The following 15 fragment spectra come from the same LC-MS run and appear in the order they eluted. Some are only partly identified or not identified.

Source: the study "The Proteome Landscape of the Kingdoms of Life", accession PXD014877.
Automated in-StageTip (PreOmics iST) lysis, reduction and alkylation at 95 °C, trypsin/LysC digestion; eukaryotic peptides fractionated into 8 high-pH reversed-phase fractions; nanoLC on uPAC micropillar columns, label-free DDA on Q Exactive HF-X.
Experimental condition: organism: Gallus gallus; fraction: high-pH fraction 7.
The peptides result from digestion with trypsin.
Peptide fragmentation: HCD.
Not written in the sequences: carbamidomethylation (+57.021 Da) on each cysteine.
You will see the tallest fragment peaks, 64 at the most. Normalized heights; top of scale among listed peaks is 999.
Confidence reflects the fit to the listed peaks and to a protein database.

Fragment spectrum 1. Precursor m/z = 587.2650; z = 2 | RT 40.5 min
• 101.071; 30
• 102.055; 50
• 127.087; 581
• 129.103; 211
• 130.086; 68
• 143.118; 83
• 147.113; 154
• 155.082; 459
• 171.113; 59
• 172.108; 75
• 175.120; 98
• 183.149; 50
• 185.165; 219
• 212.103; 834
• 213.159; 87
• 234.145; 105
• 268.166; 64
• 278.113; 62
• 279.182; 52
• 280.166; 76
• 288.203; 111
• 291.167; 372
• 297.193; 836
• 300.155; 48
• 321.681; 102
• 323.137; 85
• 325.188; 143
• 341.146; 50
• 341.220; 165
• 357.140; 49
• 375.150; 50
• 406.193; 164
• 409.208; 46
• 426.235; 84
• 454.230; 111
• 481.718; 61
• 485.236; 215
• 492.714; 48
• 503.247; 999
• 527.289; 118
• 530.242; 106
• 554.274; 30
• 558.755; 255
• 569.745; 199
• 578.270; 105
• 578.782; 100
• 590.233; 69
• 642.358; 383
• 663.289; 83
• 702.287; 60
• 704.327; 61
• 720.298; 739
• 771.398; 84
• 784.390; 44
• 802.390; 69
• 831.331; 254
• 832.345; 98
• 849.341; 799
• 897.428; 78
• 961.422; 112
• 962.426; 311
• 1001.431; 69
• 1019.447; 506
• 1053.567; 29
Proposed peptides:
* GPGLEGCPN(deam)GSK [near certain, 99%]
Modifications: deamidation on N9 | Precursor error: +1.9 ppm | Observed mass: 1172.515 Da
Ion assignments:
102.055 → imm E
127.087 → a2
129.103 → y1-H2O
130.086 → y1-NH3
143.118 → int GL-CO
147.113 → y1
155.082 → b2
171.113 → int GL
212.103 → b3
234.145 → y2
268.166 → int PGL
291.167 → y3
297.193 → a4
300.155 → int GLE
323.137 → y6-H2O^2
325.188 → b4
357.140 → int PN(deam)GS
406.193 → y4
426.235 → a5
454.230 → b5
481.718 → y9^2
485.236 → y5-H2O
503.247 → y5
558.755 → y11^2
702.287 → y7-H2O
720.298 → y7
831.331 → y8-H2O
849.341 → y8
962.426 → y9
1001.431 → y10-H2O
1019.447 → y10

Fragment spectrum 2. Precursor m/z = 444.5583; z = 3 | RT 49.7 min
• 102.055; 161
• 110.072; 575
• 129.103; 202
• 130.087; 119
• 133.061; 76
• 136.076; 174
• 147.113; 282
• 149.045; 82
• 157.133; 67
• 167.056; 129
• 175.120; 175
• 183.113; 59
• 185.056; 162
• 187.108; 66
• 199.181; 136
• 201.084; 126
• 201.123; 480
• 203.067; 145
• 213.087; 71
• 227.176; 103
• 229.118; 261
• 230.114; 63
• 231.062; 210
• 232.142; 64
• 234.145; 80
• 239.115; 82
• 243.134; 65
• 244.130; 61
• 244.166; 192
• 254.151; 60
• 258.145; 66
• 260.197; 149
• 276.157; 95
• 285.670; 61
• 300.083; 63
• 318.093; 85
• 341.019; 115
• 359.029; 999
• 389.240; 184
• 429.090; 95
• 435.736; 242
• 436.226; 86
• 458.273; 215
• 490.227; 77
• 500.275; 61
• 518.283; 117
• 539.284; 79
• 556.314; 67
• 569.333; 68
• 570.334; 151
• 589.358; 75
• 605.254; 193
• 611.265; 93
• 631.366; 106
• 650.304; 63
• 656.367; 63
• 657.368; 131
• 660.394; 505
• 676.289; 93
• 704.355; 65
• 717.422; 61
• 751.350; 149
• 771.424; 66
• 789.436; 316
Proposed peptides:
* KVDVNVADEEGR isolated at M+1 [very likely, 90%]
Modifications: none | Observed mass: 1330.653 Da (M+1 peak)
Ion assignments:
102.055 → imm E
175.120 → y1
232.142 → y2
490.227 → y4
539.284 → b5-NH3
556.314 → b5
605.254 → y5
676.289 → y6

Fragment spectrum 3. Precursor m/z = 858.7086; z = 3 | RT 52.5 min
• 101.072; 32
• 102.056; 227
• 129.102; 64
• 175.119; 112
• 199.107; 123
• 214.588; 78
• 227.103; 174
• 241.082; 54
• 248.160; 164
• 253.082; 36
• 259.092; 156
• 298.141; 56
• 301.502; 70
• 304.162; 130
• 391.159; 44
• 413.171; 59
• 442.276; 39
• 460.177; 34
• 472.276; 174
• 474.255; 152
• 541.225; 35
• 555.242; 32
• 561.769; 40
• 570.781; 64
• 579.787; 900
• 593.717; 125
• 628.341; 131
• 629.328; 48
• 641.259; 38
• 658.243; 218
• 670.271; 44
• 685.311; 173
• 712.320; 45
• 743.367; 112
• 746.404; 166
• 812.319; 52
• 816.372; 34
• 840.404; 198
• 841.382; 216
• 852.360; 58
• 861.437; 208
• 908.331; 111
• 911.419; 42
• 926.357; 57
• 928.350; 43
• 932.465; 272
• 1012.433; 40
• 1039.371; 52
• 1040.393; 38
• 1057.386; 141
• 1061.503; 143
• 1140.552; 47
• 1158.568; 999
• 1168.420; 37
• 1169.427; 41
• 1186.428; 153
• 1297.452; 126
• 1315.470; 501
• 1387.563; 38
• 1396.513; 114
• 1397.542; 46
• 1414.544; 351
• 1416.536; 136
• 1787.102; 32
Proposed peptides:
* EEESQHGEMEEVPEADGSKPETK isolated at M+2 [near certain, 99%]
Modifications: none | Observed mass: 2573.104 Da (M+2 peak)
Ion assignments:
101.072 → imm Q
102.056 → a1
129.102 → y1-H2O
199.107 → int PE-CO
227.103 → int PE
241.082 → b2-H2O
248.160 → y2
259.092 → b2
298.141 → int PEA
474.255 → y4
570.781 → y11-H2O^2
579.787 → y11^2
593.717 → b10^2
629.328 → y12^2
658.243 → b11^2
746.404 → y7
812.319 → b14-NH3^2
852.360 → precursor-NH3^3
861.437 → y8
908.331 → b8-H2O
926.357 → b8
932.465 → y9
1039.371 → b9-H2O
1057.386 → b9
1061.503 → y10
1140.552 → y11-H2O
1158.568 → y11
1168.420 → b10-H2O
1169.427 → b10-NH3
1186.428 → b10
1297.452 → b11-H2O
1315.470 → b11
1396.513 → b12-H2O
1397.542 → b12-NH3
1414.544 → b12

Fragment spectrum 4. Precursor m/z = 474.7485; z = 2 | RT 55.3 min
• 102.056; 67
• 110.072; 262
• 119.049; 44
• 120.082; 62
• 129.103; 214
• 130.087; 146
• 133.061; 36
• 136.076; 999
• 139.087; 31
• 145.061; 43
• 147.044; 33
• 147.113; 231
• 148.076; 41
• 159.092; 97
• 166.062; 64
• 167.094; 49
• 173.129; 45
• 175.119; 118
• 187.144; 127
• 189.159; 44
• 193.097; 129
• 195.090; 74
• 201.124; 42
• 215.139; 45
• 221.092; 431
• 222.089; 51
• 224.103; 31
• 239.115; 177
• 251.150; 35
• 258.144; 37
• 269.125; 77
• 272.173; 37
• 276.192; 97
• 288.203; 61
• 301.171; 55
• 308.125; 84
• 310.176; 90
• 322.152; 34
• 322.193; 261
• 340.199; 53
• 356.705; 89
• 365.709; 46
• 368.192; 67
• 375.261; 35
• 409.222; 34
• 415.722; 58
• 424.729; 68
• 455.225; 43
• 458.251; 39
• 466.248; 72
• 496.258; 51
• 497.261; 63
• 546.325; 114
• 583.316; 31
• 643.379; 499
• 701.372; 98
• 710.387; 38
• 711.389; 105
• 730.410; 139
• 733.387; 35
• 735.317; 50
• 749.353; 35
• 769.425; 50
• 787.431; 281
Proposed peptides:
* THTIWYK [toss-up, 55%]
* something unlisted [toss-up, 45%]
Observed mass: 947.482 Da
Ion assignments:
110.072 → imm H
129.103 → y1-H2O
130.087 → y1-NH3
136.076 → imm Y
147.113 → y1
159.092 → imm W
239.115 → b2
310.176 → y2
322.152 → b3-H2O
496.258 → y3
710.387 → y5

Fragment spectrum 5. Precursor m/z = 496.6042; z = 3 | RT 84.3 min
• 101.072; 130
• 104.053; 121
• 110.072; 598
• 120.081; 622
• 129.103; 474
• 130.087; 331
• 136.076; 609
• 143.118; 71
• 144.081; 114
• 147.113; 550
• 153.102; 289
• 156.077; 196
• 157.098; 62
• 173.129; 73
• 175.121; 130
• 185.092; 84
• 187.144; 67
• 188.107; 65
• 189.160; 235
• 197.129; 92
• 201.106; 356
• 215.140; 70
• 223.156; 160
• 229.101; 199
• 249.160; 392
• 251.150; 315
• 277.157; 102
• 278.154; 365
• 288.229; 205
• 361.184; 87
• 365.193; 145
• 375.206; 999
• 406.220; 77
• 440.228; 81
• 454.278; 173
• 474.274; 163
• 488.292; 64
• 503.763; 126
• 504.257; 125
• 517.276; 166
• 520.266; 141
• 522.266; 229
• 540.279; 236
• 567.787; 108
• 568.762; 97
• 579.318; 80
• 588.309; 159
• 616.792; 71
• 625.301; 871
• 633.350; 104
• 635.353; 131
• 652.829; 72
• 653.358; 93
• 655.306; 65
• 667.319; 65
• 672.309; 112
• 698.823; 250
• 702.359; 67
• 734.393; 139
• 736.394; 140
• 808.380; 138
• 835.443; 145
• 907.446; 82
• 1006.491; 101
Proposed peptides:
* HLTTSITTLNHLH [near certain, 99%]
Modifications: none | Precursor error: +1.0 ppm | Observed mass: 1486.791 Da
Ion assignments:
110.072 → imm H
156.077 → y1
223.156 → a2
251.150 → b2
365.193 → int LNH
406.220 → y3
520.266 → y4
522.266 → b5-H2O
540.279 → b5
633.350 → y5
635.353 → b6-H2O
653.358 → b6
734.393 → y6
736.394 → b7-H2O
835.443 → y7

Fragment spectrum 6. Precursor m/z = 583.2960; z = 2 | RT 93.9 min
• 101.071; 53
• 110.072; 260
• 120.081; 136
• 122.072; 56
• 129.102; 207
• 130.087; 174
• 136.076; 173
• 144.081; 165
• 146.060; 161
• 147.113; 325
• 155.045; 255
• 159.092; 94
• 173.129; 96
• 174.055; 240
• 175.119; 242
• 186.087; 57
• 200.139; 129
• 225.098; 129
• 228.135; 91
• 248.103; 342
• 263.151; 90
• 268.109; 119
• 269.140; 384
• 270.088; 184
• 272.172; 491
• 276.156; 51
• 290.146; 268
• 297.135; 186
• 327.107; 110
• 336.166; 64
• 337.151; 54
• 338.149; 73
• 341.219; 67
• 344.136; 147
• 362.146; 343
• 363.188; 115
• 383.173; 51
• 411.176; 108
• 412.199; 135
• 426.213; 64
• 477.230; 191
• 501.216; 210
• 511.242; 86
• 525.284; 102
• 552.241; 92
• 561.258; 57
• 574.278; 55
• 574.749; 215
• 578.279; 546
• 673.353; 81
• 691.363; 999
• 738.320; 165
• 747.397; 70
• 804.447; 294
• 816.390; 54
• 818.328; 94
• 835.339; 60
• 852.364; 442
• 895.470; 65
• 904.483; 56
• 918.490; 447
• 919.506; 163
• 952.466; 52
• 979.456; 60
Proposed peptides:
* GW(kyn)NILTNSEK [very likely, 90%]
Modifications: oxidation to kynurenine on W2 | Precursor error: -0.0 ppm | Observed mass: 1164.577 Da
Ion assignments:
129.102 → y1-H2O
130.087 → y1-NH3
147.113 → y1
159.092 → imm W
248.103 → b2
276.156 → y2
341.219 → int NIL
344.136 → b3-H2O
362.146 → b3
363.188 → y3
477.230 → y4
561.258 → y5-NH3
578.279 → y5
673.353 → y6-H2O
691.363 → y6
804.447 → y7
918.490 → y8

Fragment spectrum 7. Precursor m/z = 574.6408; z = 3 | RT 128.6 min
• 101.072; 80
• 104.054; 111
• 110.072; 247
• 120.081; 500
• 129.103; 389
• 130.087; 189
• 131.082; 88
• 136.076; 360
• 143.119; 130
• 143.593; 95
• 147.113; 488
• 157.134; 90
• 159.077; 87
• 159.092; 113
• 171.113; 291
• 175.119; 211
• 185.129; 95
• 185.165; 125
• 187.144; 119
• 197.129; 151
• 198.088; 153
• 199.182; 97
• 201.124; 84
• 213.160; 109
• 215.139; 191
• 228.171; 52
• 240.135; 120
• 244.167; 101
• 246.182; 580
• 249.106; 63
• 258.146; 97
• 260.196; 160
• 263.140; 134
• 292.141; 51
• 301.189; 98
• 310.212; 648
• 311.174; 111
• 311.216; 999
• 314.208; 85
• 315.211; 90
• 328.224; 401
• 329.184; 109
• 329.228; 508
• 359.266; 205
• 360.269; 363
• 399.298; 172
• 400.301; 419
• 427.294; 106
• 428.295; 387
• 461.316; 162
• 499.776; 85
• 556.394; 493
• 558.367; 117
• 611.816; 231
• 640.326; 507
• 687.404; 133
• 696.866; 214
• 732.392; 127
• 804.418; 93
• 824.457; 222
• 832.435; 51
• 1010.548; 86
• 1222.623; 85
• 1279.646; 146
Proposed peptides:
* LGSALGPDWHEGLQLK isolated at M+1 [near certain, 99%]
Modifications: none | Observed mass: 1720.901 Da (M+1 peak)
Ion assignments:
101.072 → imm Q
110.072 → imm H
129.103 → y1-H2O
130.087 → y1-NH3
143.119 → a2
147.113 → y1
159.092 → imm W
171.113 → b2
240.135 → b3-H2O
258.146 → b3
260.196 → y2
301.189 → a4
311.174 → b4-H2O
329.184 → b4
558.367 → y5
611.816 → y10^2
640.326 → y11^2
687.404 → y6
696.866 → y12^2
732.392 → y13^2
804.418 → y15^2
824.457 → y7
1010.548 → y8
1222.623 → y10
1279.646 → y11

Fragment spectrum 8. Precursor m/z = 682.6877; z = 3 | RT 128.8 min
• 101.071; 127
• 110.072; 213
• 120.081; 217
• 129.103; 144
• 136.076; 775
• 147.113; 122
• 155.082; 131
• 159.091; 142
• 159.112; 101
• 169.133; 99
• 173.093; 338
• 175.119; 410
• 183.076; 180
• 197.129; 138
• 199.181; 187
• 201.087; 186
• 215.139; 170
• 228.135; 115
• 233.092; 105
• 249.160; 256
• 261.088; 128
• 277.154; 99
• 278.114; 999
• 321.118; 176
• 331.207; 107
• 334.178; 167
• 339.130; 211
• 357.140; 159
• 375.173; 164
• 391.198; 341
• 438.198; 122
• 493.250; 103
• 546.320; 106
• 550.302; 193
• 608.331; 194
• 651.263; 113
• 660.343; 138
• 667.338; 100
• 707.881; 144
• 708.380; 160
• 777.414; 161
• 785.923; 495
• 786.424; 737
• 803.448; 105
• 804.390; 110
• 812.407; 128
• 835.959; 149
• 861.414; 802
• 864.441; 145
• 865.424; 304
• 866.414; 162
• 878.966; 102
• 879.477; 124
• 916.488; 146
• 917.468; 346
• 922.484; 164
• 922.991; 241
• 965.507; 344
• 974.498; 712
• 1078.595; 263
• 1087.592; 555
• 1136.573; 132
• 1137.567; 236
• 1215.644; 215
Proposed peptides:
* EASSVGVAQHLTNTVFIDR isolated at M+2 [near certain, 99%]
Modifications: none | Observed mass: 2045.041 Da (M+2 peak)
Ion assignments:
101.071 → imm Q
110.072 → imm H
120.081 → imm F
173.093 → a2
175.119 → y1
183.076 → b2-H2O
201.087 → b2
228.135 → int GVA
357.140 → b4-H2O
550.302 → y4
608.331 → y10^2
707.881 → y12^2
708.380 → y12^2 M+1
777.414 → y14-NH3^2
785.923 → y14^2
786.424 → y14^2 M+1
812.407 → b16-H2O^2
864.441 → y7
878.966 → y16^2
922.484 → y17^2
922.991 → y17^2 M+1
965.507 → y8
1078.595 → y9
1215.644 → y10

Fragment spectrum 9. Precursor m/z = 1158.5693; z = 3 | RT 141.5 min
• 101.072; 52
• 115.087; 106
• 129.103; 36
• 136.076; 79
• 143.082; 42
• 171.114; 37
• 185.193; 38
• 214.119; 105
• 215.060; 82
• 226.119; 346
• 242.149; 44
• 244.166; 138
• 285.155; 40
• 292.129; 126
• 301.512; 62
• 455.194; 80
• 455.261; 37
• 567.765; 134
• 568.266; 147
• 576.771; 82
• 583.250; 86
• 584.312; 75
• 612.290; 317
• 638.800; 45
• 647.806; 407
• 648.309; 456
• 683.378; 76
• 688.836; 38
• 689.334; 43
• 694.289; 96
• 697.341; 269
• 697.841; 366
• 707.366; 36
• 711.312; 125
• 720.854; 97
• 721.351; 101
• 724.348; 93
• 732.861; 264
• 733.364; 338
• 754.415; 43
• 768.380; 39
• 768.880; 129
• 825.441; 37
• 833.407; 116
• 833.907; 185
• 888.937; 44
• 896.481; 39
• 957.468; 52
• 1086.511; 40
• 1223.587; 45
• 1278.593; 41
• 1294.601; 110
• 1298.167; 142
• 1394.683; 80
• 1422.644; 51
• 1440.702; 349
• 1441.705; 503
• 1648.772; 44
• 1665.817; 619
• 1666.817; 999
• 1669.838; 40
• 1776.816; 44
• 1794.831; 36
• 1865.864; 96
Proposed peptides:
* QYYQQPTATAAAVAAAAQPQPSVAESYYQTAPK isolated at M+3 [very likely, 85%]
* something unlisted [long shot, 15%]
Modifications: none | Observed mass: 3472.686 Da (M+3 peak)
Ion assignments:
101.072 → a1
129.103 → y1-H2O
136.076 → imm Y
214.119 → int AAA
242.149 → int AAV
244.166 → y2
285.155 → int AAAA
292.129 → b2
455.194 → b3
583.250 → b4
694.289 → b5-NH3
707.366 → y6
711.312 → b5
720.854 → y13^2
721.351 → y13^2 M+1
833.407 → y15^2
833.907 → y15^2 M+1
888.937 → y16-NH3^2
957.468 → y8
1086.511 → y9
1294.601 → b12
1440.702 → y13
1441.705 → y13 M+1
1648.772 → y15-NH3
1665.817 → y15
1666.817 → y15 M+1

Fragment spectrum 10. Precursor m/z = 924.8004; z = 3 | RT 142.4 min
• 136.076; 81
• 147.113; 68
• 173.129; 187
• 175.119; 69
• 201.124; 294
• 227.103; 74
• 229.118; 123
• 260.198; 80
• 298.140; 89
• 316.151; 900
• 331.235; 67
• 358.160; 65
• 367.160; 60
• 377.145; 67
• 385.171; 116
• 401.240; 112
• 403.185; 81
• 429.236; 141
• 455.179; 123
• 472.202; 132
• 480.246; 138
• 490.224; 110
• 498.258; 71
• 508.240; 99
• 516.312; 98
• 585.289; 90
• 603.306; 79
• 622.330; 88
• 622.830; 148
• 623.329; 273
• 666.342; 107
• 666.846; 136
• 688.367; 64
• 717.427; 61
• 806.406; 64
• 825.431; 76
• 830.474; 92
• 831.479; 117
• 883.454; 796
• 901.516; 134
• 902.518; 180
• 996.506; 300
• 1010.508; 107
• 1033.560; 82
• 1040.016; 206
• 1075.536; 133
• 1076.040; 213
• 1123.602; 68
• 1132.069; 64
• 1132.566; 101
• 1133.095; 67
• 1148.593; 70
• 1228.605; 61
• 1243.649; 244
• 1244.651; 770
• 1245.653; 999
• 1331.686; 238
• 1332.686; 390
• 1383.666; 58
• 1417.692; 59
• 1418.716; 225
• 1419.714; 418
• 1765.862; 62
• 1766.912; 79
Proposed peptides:
* GSSYLIASPEPGPVEYLGQHAQGSAVR isolated at M+2 [very likely, 90%]
Modifications: none | Observed mass: 2771.379 Da (M+2 peak)
Ion assignments:
136.076 → imm Y
175.119 → y1
377.145 → b4-H2O
385.171 → int ASPE
480.246 → a5
490.224 → b5-H2O
508.240 → b5
603.306 → b6-H2O
688.367 → y7
806.406 → y15^2
825.431 → y8
883.454 → y17^2
996.506 → y19^2
1010.508 → y10
1040.016 → y20^2
1075.536 → y21^2
1076.040 → y21^2 M+1
1123.602 → y11
1132.069 → y22^2
1132.566 → b22-H2O^2

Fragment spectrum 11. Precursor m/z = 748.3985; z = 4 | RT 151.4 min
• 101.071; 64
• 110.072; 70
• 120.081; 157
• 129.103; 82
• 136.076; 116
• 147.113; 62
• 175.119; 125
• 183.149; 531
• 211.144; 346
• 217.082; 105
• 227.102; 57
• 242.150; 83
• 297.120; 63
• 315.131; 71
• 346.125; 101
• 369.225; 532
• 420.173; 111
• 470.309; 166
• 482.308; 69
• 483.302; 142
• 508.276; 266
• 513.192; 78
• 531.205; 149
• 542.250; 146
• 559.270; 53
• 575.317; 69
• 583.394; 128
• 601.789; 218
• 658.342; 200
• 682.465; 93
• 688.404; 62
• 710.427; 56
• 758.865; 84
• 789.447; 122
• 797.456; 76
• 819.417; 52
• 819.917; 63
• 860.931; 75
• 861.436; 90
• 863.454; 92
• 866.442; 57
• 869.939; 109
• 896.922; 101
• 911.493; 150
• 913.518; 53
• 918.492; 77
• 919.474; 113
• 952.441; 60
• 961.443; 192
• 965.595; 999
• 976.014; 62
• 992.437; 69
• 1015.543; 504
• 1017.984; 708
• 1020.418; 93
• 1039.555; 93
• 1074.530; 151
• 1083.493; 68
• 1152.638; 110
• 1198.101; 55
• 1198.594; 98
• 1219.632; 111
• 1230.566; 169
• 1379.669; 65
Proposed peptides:
* KTEEAVPSPKPEVMNTVLQNSDLLPPR isolated at M+1 [near certain, 99%]
Modifications: none | Observed mass: 2989.565 Da (M+1 peak)
Ion assignments:
101.071 → imm Q
175.119 → y1
369.225 → y3
482.308 → y4
542.250 → b5-NH3
559.270 → b5
658.342 → b6
710.427 → y6
797.456 → y7
819.417 → b15^2
819.917 → b15^2 M+1
860.931 → b16-H2O^2
861.436 → b16-H2O^2 M+1
869.939 → b16^2
911.493 → y8
919.474 → b17^2
976.014 → b18^2
1039.555 → y9
1152.638 → y10
1198.101 → b22^2
1198.594 → b22^2 M+1

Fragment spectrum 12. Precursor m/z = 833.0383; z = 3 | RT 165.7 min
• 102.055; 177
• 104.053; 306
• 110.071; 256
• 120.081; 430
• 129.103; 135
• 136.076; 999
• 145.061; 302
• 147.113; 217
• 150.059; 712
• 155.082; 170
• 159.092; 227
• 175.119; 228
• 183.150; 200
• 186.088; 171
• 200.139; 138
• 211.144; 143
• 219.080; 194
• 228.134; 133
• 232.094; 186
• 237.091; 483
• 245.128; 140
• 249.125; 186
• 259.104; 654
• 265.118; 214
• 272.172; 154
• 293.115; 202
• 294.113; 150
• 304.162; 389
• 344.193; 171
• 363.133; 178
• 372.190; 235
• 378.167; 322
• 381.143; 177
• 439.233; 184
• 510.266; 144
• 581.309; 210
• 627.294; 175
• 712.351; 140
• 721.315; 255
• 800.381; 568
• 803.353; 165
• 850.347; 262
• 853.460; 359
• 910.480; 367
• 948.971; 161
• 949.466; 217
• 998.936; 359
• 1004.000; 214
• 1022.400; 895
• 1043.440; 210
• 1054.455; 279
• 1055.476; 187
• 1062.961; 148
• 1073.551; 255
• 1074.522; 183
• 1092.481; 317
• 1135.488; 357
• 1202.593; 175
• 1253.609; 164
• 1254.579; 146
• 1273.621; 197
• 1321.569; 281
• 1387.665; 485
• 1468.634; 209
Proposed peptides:
* SGNLQYDLHFWLGDESSQDER isolated at M+1 [near certain, 98%]
Modifications: none | Observed mass: 2496.093 Da (M+1 peak)
Ion assignments:
102.055 → imm E
110.071 → imm H
120.081 → imm F
136.076 → imm Y
145.061 → b2
159.092 → imm W
175.119 → y1
200.139 → int NL-CO
228.134 → int NL
259.104 → b3
265.118 → y4-H2O^2
304.162 → y2
344.193 → a4
372.190 → b4
721.315 → y6
803.353 → y13^2
850.347 → y7
998.936 → y16^2
1022.400 → y9
1054.455 → y17-NH3^2
1062.961 → y17^2
1135.488 → y10
1321.569 → y11
1468.634 → y12

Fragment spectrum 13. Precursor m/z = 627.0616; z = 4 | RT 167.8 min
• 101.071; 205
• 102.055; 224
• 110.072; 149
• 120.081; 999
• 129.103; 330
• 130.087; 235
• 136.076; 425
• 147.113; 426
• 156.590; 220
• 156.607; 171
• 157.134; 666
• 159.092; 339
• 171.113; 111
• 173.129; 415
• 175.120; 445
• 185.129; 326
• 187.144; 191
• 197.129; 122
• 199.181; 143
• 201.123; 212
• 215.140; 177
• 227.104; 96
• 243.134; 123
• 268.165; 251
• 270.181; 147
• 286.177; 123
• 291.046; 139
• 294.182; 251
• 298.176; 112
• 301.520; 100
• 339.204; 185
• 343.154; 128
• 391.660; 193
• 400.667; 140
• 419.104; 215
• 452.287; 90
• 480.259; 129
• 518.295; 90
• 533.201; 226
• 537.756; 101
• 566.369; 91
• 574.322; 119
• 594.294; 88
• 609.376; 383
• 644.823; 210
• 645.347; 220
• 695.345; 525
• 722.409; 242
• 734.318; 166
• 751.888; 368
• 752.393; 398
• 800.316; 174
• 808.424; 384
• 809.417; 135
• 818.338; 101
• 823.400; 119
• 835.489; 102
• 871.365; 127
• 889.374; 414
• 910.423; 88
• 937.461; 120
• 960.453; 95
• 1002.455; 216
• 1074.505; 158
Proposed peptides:
* KDECPTSAIITTINHDEVWFK isolated at M+1 [near certain, 99%]
Modifications: only the fixed ones | Observed mass: 2504.217 Da (M+1 peak)
Ion assignments:
102.055 → imm E
110.072 → imm H
120.081 → imm F
129.103 → y1-H2O
130.087 → y1-NH3
147.113 → y1
157.134 → int AI-CO
159.092 → imm W
185.129 → int AI
187.144 → int IT-CO
197.129 → int IT-H2O
215.140 → int IT
227.104 → b2-NH3
294.182 → y2
400.667 → b7-H2O^2
480.259 → y3
533.201 → b4
537.756 → y8^2
594.294 → y9^2
644.823 → y10^2
695.345 → y11^2
751.888 → y12^2
752.393 → y12^2 M+1
800.316 → b7-H2O
808.424 → y13^2
818.338 → b7
823.400 → y6
871.365 → b8-H2O
889.374 → b8
960.453 → y7
1002.455 → b9
1074.505 → y8

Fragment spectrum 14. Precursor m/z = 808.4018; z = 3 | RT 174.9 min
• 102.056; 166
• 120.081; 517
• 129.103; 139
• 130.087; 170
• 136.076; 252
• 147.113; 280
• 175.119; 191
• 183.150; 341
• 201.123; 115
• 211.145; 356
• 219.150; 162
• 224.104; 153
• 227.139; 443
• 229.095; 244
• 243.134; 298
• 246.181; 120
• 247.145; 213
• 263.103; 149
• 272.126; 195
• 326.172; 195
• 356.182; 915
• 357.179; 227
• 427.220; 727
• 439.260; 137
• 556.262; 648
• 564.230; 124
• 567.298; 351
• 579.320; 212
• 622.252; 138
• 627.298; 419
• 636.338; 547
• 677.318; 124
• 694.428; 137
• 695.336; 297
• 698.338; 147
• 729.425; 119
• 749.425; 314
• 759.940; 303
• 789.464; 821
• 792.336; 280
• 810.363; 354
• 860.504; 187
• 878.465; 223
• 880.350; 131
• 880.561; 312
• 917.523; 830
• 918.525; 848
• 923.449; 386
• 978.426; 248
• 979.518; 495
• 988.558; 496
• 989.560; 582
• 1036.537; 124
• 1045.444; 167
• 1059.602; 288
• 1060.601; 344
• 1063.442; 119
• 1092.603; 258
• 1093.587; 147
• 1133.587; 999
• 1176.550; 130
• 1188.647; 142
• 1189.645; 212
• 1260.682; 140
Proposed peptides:
* YEDGVLDPSSIIPLIDGGTEGFK isolated at M+1 [very likely, 90%]
Modifications: none | Observed mass: 2422.184 Da (M+1 peak)
Ion assignments:
102.056 → imm E
120.081 → imm F
129.103 → y1-H2O
130.087 → y1-NH3
136.076 → imm Y
147.113 → y1
272.126 → int DGV
326.172 → int LDP
564.230 → b5
567.298 → y11^2
677.318 → b6
695.336 → y7
792.336 → b7
810.363 → y8
923.449 → y9
979.518 → y19^2
1036.537 → y10
1045.444 → b10-H2O
1063.442 → b10
1133.587 → y11
1176.550 → b11

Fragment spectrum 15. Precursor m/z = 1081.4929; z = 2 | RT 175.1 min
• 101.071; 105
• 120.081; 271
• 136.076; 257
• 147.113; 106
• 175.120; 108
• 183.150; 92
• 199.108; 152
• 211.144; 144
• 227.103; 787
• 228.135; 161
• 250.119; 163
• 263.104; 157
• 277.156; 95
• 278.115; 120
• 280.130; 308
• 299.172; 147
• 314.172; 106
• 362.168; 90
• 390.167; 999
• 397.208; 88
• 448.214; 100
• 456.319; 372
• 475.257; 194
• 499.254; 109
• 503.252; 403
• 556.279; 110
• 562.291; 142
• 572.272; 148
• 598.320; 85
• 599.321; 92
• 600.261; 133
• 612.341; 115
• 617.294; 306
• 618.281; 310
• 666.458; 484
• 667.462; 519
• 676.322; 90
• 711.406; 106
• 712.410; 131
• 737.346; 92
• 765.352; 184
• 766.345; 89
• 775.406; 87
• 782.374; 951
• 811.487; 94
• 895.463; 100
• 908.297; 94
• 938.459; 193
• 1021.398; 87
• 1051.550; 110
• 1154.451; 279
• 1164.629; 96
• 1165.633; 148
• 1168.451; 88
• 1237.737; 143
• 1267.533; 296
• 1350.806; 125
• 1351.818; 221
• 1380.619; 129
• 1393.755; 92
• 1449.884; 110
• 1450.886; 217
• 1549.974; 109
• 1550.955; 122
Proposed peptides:
* VFIM(ox)DNCEELIPEYLNF [very likely, 85%]
* something unlisted [long shot, 15%]
Modifications: oxidation on M4 | Precursor error: -1.6 ppm | Observed mass: 2160.971 Da
Ion assignments:
120.081 → imm F
136.076 → imm Y
263.104 → y2-NH3
280.130 → y2
390.167 → int PEY
503.252 → int IPEY
556.279 → y4
617.294 → int PEYLN
765.352 → y6-NH3
782.374 → y6
895.463 → y7
1154.451 → b9
1267.533 → b10
1380.619 → b11